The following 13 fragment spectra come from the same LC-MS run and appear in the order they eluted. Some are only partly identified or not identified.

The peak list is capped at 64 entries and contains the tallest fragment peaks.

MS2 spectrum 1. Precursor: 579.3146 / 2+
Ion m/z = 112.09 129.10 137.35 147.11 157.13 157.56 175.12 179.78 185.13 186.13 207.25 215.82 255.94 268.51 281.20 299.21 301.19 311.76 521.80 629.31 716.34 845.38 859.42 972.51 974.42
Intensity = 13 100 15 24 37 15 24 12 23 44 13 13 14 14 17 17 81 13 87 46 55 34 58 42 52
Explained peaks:
147.11 y1 +K
301.19 y3 +PG
859.42 y8
972.51 y9 +I
186.13 b2 +GK
299.21 b3 +I
129.10 y1-H2O
281.20 b3-H2O
Top hit: GKIDVQSEPGK
Estimated confidence: 0.90
Likely also present: ALEESPDNQR, charge 2, m/z 579.78; its peaks: y1 175.12, b2 185.13, y5 629.31, y6 716.34, y7 845.38, y8 974.42

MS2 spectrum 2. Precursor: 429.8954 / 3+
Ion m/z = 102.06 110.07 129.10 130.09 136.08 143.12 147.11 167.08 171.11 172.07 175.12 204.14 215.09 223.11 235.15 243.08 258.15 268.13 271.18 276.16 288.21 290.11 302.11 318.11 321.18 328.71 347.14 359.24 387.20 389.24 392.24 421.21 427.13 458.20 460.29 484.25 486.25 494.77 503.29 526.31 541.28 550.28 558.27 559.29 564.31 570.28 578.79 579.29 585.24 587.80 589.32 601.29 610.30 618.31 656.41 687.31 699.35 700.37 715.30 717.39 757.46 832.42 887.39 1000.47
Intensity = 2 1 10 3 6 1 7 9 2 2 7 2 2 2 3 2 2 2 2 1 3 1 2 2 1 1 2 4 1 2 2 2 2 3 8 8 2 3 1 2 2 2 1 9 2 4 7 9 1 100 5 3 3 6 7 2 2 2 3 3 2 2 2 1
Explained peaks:
175.12 y1 +R
288.21 y2 +L
359.24 y3 +A
460.29 y4 +T
717.39 y6 +QE
832.42 y7 +D
494.77 y8^2 +R
559.29 y9^2 +E
587.80 y10^2 +G
171.11 b2 +IG
699.35 b6
1000.47 b9 +ETA
271.18 y2-NH3
700.37 y6-NH3
486.25 y8-NH3^2
550.28 y9-H2O^2
578.79 y10-H2O^2
579.29 y10-NH3^2
143.12 a2
458.20 internal-GERD
102.06 E immonium
Top hit: IGERDQETALR
Estimated confidence: 0.99

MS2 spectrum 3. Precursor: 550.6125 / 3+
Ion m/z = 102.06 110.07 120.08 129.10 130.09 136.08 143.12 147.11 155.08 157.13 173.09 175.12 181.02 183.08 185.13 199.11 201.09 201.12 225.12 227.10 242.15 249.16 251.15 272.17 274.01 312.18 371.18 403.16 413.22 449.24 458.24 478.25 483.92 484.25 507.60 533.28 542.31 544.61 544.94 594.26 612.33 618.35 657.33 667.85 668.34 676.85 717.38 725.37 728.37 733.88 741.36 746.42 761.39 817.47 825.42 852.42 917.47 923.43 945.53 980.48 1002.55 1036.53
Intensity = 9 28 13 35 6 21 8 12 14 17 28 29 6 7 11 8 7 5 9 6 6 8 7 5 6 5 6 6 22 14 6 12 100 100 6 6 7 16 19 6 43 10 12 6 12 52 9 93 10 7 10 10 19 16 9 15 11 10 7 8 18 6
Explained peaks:
175.12 y1 +R
312.18 y2 +H
449.24 y3 +H
225.12 y3^2
612.33 y10^2
676.85 y11^2 +E
725.37 y12^2 +P
483.92 y12^3
201.09 b2 +EA
667.85 y11-H2O^2
668.34 y11-NH3^2
183.08 b2-H2O
923.43 b9-H2O
102.06 a1
173.09 a2
544.61 precursor-H2O^3
544.94 precursor-NH3^3
825.42 precursor^2
110.07 H immonium
120.08 F immonium
484.25 y12^3+i
Top hit: EAPESVRGDLFHHR
Estimated confidence: 0.90

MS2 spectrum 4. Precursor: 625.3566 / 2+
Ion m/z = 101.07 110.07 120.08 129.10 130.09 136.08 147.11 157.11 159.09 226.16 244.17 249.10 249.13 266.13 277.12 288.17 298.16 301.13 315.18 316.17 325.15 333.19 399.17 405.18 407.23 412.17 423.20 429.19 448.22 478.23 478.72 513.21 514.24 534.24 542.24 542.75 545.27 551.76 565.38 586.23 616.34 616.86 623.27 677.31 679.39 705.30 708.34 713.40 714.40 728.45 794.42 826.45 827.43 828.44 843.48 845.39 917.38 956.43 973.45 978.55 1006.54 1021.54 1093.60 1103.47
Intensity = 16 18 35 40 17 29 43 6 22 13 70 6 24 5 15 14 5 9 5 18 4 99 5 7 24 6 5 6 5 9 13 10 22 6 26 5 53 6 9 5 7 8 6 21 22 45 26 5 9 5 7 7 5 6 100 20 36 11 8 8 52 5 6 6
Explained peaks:
147.11 y1 +K
244.17 y2 +P
407.23 y3 +Y
1093.60 y9
565.38 b5
728.45 b6 +Y
843.48 b7 +D
1006.54 b8 +Y
129.10 y1-H2O
130.09 y1-NH3
226.16 y2-H2O
826.45 b7-NH3
978.55 a8
616.34 precursor-H2O^2
136.08 Y immonium
Top hit: RPVIVYDYPK
Estimated confidence: 0.99
Likely also present: FEQHYPDWK, charge 2, m/z 625.29; its peaks: b2 277.12, y2 333.19, b3 405.18, y3 448.22, b4 542.24, y4 545.27, b5 705.30, y5 708.34, y6 845.39, b7 917.38, y7 973.45, b8 1103.47

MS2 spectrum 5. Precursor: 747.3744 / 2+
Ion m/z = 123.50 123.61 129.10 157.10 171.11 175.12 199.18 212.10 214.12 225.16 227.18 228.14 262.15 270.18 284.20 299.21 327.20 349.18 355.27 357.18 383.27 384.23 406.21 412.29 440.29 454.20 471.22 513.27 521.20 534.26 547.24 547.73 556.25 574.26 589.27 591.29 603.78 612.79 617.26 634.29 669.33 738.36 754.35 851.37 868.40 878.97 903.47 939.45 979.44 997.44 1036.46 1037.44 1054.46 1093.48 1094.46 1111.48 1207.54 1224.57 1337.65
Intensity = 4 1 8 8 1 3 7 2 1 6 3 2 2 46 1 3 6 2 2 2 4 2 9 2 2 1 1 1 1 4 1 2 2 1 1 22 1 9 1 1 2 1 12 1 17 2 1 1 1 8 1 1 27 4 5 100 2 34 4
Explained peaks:
175.12 y1 +R
262.15 y2 +S
349.18 y3 +S
406.21 y4 +G
534.26 y5 +Q
591.29 y6 +G
754.35 y7 +Y
868.40 y8 +N
997.44 y9 +E
1054.46 y10 +G
1111.48 y11 +G
556.25 y11^2
1224.57 y12 +L
612.79 y12^2
1337.65 y13 +I
669.33 y13^2
157.10 b2 +GV
270.18 b3 +I
383.27 b4 +L
440.29 b5 +G
574.26 y6-NH3
851.37 y8-NH3
1037.44 y10-NH3
1093.48 y11-H2O
1094.46 y11-NH3
547.24 y11-H2O^2
547.73 y11-NH3^2
1207.54 y12-NH3
603.78 y12-H2O^2
129.10 a2
355.27 a4
412.29 a5
171.11 internal-LG
199.18 internal-IL-CO
227.18 internal-IL
228.14 internal-LGG
284.20 internal-ILG
357.18 internal-LGGE
Top hit: GVILGGENYGQGSSR
Estimated confidence: 0.99

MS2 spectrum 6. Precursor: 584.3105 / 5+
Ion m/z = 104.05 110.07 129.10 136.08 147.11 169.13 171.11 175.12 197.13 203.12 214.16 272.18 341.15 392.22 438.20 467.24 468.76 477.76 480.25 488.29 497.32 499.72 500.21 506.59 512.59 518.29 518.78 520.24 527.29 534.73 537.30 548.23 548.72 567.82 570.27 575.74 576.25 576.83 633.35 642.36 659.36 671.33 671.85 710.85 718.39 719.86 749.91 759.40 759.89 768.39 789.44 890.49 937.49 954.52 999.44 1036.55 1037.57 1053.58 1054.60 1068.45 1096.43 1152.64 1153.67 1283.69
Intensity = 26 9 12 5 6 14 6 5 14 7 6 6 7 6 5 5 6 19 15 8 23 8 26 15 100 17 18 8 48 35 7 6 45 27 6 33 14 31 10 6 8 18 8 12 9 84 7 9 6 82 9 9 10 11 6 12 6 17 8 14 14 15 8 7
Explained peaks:
175.12 y1 +R
272.18 y2 +P
497.32 y4 +PK
789.44 y6 +YE
890.49 y7 +T
671.33 y12^2
719.86 y13^2 +P
480.25 y13^3
768.39 y14^2 +P
512.59 y14^3
954.52 b9
477.76 b9^2
1053.58 b10 +V
527.29 b10^2
1152.64 b11 +V
576.83 b11^2
1283.69 b12 +M
642.36 b12^2
710.85 y13-H2O^2
759.40 y14-H2O^2
759.89 y14-NH3^2
937.49 b9-NH3
468.76 b9-H2O^2
1036.55 b10-NH3
518.29 b10-H2O^2
518.78 b10-NH3^2
567.82 b11-H2O^2
633.35 b12-H2O^2
214.16 a2
169.13 internal-VP-CO
197.13 internal-VP
341.15 internal-PGAD
438.20 internal-PPGAD
104.05 M immonium
110.07 H immonium
136.08 Y immonium
Top hit: QIAGERAEVVVMVPPGADAHTYEPKPR
Estimated confidence: 0.90

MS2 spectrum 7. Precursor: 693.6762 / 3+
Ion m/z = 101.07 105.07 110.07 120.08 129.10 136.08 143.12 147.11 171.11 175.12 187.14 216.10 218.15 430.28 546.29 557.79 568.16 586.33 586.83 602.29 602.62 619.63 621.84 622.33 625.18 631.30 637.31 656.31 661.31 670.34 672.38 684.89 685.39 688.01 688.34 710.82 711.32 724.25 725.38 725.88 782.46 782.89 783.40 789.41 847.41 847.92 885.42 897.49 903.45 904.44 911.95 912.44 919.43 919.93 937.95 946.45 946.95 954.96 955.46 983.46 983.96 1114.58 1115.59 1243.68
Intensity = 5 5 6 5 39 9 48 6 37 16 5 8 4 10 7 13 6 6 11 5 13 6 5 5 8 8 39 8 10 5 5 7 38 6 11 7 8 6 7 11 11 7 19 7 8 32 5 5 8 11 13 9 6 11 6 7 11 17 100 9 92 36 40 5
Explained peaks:
175.12 y1 +R
430.28 y4 +ALA
586.33 y11^2
725.38 y13^2 +YD
782.89 y14^2 +D
847.41 y15^2 +E
954.96 y17^2 +SQ
171.11 b2 +AV
946.45 y17-NH3^2
143.12 a2
688.01 precursor-NH3^3
101.07 Q immonium
136.08 Y immonium
688.34 precursor-NH3^3+i
946.95 y17-NH3^2+i
Top hit: AVSQEDYDKARAEADALAR
Estimated confidence: 0.90

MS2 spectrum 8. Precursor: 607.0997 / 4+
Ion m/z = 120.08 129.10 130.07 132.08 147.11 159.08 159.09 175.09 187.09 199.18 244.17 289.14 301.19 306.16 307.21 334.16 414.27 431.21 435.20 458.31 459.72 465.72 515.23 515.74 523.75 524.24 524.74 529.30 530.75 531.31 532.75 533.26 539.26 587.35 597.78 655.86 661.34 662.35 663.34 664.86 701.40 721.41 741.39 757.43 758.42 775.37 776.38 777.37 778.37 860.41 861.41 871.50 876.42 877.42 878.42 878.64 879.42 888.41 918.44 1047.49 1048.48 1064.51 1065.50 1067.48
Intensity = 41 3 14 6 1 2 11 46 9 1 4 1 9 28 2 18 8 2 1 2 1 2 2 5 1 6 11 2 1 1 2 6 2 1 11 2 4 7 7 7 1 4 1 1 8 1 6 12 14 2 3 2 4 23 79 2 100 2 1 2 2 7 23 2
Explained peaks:
458.31 y4
587.35 y5 +E
701.40 y6 +N
758.42 y7 +G
871.50 y8 +L
664.86 b13^2
721.41 b14^2 +L
741.39 y7-NH3
655.86 b13-H2O^2
Top hit: GKELLKSEGGDTLLLLGNEAIVR
Estimated confidence: 0.90

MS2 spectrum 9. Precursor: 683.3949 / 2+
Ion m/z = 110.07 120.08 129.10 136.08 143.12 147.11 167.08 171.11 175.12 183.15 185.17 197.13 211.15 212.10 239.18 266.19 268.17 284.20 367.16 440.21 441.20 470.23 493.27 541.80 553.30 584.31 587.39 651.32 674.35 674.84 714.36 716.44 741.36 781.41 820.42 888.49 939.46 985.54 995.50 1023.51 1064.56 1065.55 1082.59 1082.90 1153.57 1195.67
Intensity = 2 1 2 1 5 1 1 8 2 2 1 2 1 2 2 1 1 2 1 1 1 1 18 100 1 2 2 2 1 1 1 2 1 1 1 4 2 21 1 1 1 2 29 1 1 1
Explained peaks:
175.12 y1 +R
587.39 y5
888.49 y8 +GDE
985.54 y9 +P
493.27 y9^2
1082.59 y10 +P
541.80 y10^2
1195.67 y11 +L
171.11 b2 +GI
266.19 b3-H2O
143.12 a2
183.15 internal-LP-CO
211.15 internal-LP
367.16 internal-PPGD
Top hit: GILPPGDELSVLR
Estimated confidence: 0.99

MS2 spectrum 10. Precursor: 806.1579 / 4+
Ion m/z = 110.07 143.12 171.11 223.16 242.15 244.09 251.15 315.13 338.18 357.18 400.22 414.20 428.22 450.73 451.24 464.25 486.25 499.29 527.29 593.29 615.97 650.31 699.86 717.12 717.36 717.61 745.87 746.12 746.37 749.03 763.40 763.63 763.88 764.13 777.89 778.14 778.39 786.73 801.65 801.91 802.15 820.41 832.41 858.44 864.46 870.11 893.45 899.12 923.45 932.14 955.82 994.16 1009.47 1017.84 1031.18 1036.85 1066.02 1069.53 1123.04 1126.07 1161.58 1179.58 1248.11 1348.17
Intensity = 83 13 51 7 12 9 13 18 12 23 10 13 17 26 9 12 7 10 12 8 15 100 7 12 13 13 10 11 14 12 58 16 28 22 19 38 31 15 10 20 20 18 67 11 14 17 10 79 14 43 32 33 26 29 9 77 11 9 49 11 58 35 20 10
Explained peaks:
464.25 y4
593.29 y5 +E
650.31 y6 +G
763.40 y7 +L
450.73 y8^2 +H
486.25 y9^2 +A
923.45 y16^2
615.97 y16^3
1009.47 y18^2 +GD
1066.02 y19^2 +L
1123.04 y20^2 +N
749.03 y20^3
1179.58 y21^2 +I
786.73 y21^3
1248.11 y22^2 +H
832.41 y22^3
870.11 y23^3 +L
1348.17 y24^2 +S
899.12 y24^3
932.14 y25^3 +V
955.82 y26^3 +A
994.16 y27^3 +D
745.87 y27^4
1017.84 y28^3 +A
763.63 y28^4
1036.85 y29^3 +G
777.89 y29^4
171.11 b2 +LG
242.15 b3 +A
357.18 b4 +D
428.22 b5 +A
527.29 b6 +V
864.46 b9 +SLH
1069.53 b20^2
1126.07 b21^2 +L
1161.58 b22^2 +A
820.41 b23^3 +H
746.37 y7-NH3
143.12 a2
400.22 a5
499.29 a6
801.65 precursor-H2O^4
801.91 precursor-NH3^4
223.16 internal-LH-CO
244.09 internal-GAD
251.15 internal-LH
315.13 internal-GADA
338.18 internal-SLH
110.07 H immonium
746.12 y27^4+i
763.88 y28^4+i
764.13 y28^4+2i
778.14 y29^4+i
778.39 y29^4+2i
802.15 precursor-NH3^4+i
Top hit: LGADAVSLHINLGDETERDMLAHLGETTSR
Estimated confidence: 0.99

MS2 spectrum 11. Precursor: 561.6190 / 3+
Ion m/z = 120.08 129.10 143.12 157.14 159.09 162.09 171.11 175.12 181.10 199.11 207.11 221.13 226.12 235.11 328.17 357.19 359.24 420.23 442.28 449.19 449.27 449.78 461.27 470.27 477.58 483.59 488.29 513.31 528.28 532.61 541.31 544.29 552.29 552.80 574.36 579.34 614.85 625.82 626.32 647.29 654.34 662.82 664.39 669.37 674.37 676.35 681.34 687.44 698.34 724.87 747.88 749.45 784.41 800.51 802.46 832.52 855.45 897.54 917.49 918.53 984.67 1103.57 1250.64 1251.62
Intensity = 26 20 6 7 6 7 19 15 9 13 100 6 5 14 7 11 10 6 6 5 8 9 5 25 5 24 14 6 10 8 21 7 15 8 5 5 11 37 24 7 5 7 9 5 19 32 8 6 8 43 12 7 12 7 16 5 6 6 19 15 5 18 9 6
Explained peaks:
175.12 y1 +R
359.24 y3 +AI
488.29 y4 +E
674.37 y5 +W
802.46 y6 +K
917.49 y7 +D
1103.57 y8 +W
552.29 y8^2
1250.64 y9 +F
625.82 y9^2
676.35 y10^2 +T
724.87 y11^2 +P
483.59 y11^3
532.61 y12^3 +F
235.11 b2 +SF
698.34 b11^2
470.27 y4-H2O
207.11 a2
171.11 internal-PT-CO
181.10 internal-PT-H2O
199.11 internal-PT
120.08 F immonium
159.09 W immonium
Top hit: SFPTFWDKWEAIR
Estimated confidence: 0.99

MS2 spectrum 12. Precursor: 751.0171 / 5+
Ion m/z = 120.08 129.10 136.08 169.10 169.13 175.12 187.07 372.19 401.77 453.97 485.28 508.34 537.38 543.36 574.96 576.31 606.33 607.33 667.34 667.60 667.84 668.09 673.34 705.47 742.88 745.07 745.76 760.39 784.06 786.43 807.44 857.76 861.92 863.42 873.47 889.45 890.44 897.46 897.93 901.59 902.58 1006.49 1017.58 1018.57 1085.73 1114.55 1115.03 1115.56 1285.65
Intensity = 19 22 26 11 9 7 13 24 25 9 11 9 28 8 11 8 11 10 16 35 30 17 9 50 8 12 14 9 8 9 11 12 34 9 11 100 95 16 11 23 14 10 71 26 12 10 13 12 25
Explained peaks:
861.92 y16^2
574.96 y16^3
897.46 y17^2 +A
1114.55 y21^2
889.45 y25^3
537.38 b5
705.47 b7 +PA
401.77 b8^2 +P
901.59 b9 +V
1085.73 b11 +LA
543.36 b11^2
129.10 y1-H2O
120.08 F immonium
136.08 Y immonium
Top hit: KPVVIPAPVLAPPMISYALAPAEKGDEDKVFAAMSK
Estimated confidence: 0.60

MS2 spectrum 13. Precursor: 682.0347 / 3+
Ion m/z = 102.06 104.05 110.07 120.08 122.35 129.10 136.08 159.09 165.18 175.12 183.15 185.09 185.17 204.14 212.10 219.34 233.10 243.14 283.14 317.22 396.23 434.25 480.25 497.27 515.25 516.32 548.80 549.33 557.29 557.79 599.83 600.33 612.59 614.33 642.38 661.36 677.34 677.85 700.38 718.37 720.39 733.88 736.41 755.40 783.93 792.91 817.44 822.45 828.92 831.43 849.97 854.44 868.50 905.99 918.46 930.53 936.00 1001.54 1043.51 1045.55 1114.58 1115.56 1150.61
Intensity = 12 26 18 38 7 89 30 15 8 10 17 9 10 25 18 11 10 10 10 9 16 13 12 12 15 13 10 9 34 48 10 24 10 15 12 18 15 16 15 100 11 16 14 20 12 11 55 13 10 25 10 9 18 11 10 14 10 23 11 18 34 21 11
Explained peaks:
204.14 y2 +KG
317.22 y3 +L
661.36 y7
718.37 y8 +G
817.44 y9 +V
930.53 y10 +I
1045.55 y11 +D
755.40 b7
868.50 b8 +L
557.79 b10^2 +MD
614.33 b11^2 +I
828.92 b16^2
480.25 b5-H2O
185.09 a2
102.06 E immonium
104.05 M immonium
Top hit: [Gln->pyro-Glu]-QTAITKELMDIVGGSEALKG
Estimated confidence: 0.90

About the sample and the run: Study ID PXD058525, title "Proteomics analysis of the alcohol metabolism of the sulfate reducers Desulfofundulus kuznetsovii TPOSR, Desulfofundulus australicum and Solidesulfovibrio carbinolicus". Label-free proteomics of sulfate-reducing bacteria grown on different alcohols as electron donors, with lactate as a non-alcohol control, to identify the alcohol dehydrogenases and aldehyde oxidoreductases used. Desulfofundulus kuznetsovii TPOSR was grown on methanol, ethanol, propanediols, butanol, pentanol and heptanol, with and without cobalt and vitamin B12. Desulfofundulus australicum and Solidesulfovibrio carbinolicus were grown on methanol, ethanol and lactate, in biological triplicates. Protease: trypsin. Mass spectrometer Orbitrap Exploris 480, fragmentation HCD.